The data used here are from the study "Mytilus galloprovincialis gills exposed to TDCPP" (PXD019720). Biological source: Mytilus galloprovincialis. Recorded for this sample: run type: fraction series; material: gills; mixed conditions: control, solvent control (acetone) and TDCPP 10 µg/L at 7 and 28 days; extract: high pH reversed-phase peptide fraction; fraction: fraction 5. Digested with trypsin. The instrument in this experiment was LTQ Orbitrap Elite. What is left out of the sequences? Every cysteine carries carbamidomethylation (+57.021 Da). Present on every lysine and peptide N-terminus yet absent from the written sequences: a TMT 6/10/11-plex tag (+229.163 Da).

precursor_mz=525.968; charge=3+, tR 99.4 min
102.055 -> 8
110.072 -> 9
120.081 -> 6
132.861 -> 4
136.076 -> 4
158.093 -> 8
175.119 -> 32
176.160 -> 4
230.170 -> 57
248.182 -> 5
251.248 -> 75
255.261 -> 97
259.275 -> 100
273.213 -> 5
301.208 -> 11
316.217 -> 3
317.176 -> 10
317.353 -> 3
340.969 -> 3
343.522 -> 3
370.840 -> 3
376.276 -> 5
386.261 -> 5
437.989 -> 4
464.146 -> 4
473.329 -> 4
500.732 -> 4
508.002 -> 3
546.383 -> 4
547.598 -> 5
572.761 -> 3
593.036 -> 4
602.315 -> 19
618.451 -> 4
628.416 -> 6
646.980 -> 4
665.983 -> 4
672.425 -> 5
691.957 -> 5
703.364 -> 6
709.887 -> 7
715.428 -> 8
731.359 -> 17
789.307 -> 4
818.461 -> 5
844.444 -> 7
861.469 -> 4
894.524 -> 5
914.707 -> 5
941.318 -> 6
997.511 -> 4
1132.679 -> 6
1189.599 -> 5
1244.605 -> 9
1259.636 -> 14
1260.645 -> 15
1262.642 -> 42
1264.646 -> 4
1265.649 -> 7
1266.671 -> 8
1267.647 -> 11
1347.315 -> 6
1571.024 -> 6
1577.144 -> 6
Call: AWDELKAER - probable
Mods: only the fixed ones | Chemical formula: C65[13C]8H116N16[15N]2O20 | Calculated mass: 1574.8822 Da | Explained intensity: 24% | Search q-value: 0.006 | Residues whose order the peaks leave open: W2-D3, K6-E8
Matched peaks:
102.055 -> 8 <imm. E>
110.072 -> 9 <n/a>
120.081 -> 6 <n/a>
132.861 -> 4 <n/a>
136.076 -> 4 <n/a>
158.093 -> 8 <y1-NH3>
175.119 -> 32 <y1>
176.160 -> 4 <n/a>
230.170 -> 57 <whole tag>
248.182 -> 5 <n/a>
251.248 -> 75 <n/a>
255.261 -> 97 <n/a>
259.275 -> 100 <n/a>
273.213 -> 5 <a1>
301.208 -> 11 <b1>
316.217 -> 3 <n/a>
317.176 -> 10 <n/a>
317.353 -> 3 <n/a>
340.969 -> 3 <n/a>
343.522 -> 3 <n/a>
370.840 -> 3 <n/a>
376.276 -> 5 <n/a>
386.261 -> 5 <n/a>
437.989 -> 4 <n/a>
464.146 -> 4 <n/a>
473.329 -> 4 <n/a>
500.732 -> 4 <n/a>
508.002 -> 3 <n/a>
546.383 -> 4 <n/a>
547.598 -> 5 <n/a>
572.761 -> 3 <n/a>
593.036 -> 4 <n/a>
602.315 -> 19 <b3>
618.451 -> 4 <n/a>
628.416 -> 6 <n/a>
646.980 -> 4 <n/a>
665.983 -> 4 <n/a>
672.425 -> 5 <n/a>
691.957 -> 5 <n/a>
703.364 -> 6 <a4>
709.887 -> 7 <n/a>
715.428 -> 8 <y4-NH3>
731.359 -> 17 <b4>
789.307 -> 4 <n/a>
818.461 -> 5 <n/a>
844.444 -> 7 <b5>
861.469 -> 4 <n/a>
894.524 -> 5 <n/a>
914.707 -> 5 <n/a>
941.318 -> 6 <n/a>
997.511 -> 4 <n/a>
1132.679 -> 6 <n/a>
1189.599 -> 5 <n/a>
1244.605 -> 9 <n/a>
1259.636 -> 14 <n/a>
1260.645 -> 15 <n/a>
1262.642 -> 42 <n/a>
1264.646 -> 4 <n/a>
1265.649 -> 7 <n/a>
1266.671 -> 8 <n/a>
1267.647 -> 11 <n/a>
1347.315 -> 6 <n/a>
1571.024 -> 6 <n/a>
1577.144 -> 6 <n/a>